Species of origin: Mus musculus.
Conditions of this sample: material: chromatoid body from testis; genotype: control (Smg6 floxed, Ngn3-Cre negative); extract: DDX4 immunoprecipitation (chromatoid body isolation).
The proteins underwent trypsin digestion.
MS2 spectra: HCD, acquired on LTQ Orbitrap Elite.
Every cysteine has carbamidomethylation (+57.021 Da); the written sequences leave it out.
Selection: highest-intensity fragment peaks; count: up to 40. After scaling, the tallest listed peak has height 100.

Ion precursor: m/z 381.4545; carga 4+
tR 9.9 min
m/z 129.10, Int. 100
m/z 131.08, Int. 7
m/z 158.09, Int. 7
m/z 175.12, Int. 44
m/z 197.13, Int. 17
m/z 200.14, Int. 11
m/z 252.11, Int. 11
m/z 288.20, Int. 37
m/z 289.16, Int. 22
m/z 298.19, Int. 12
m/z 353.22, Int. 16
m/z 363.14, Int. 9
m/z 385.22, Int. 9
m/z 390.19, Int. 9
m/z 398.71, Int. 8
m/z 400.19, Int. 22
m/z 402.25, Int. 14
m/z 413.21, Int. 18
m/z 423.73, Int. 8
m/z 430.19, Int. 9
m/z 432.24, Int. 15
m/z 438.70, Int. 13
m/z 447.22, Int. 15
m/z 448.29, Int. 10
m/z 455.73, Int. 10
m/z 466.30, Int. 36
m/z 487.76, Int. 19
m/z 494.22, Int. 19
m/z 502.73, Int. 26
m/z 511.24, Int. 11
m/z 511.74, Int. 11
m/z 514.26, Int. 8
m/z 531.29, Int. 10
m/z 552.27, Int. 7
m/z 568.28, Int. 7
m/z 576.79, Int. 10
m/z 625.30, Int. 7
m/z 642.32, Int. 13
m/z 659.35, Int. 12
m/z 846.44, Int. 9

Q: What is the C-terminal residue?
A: Arginine [R].

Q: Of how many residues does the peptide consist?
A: A total of 12 residues.

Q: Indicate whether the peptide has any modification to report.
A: The answer is no.

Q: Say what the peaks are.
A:
- 175.12: y_1
- 288.20: y_2
- 402.25: y_3
- 531.29: y_4
- 659.35: y_5
- 398.71: y_6^2+
- 455.73: y_7^2+
- 576.79: y_9^2+
- 158.09: y_1-NH3
- 385.22: y_3-NH3
- 514.26: y_4-NH3
- 642.32: y_5-NH3
- 390.19: y_6-NH3^2+
- 447.22: y_7-NH3^2+
- 511.24: y_8-H2O^2+
- 511.74: y_8-NH3^2+
- 568.28: y_9-NH3^2+
- 353.22: b_3-H2O
- 466.30: b_4-H2O
- 846.44: b_7-H2O
- 423.73: b_7-H2O^2+
- 487.76: b_8-H2O^2+
- 252.11: internal-NH

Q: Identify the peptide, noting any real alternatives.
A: ELKLENHQENLR (near certain, 99%)

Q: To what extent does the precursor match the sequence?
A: Calculated m/z: 381.4548; error: -0.7 ppm.

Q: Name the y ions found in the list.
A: y1, y2, y3, y4, y5, y6, y7 and y9.